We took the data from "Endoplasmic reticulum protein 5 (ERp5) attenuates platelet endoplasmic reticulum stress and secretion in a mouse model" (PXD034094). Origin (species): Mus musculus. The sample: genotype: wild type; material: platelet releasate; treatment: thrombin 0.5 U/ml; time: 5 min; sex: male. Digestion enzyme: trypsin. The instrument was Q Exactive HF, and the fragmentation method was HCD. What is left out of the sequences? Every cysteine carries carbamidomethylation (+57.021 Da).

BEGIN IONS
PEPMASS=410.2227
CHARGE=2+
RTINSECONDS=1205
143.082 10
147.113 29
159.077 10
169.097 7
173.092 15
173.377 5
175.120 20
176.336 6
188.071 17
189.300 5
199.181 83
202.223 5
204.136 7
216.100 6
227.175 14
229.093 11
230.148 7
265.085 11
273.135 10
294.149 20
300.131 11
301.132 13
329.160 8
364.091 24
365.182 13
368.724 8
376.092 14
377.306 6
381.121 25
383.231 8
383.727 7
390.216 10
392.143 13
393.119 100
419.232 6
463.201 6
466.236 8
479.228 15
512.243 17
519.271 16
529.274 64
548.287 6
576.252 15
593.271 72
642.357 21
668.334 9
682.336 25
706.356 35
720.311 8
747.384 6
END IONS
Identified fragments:
147.113: y1
294.149: y2
365.182: y3
479.228: y4
593.271: y5
706.356: y6
227.175: b2
230.148: y2-CH4SO
529.274: y5-CH4SO
642.357: y6-CH4SO
199.181: a2
300.131: internal NNA
Interpretation: LLNNAM(ox)K, probability 99%
Modified residues: oxidation on M6 | Calculated monoisotopic mass: 818.4320 Da | Precursor error: -1.4 ppm | Backbone bonds with an ion: 6 of 6 | Cleavage: one end was not made by the enzyme | Order not shown by the fragments: none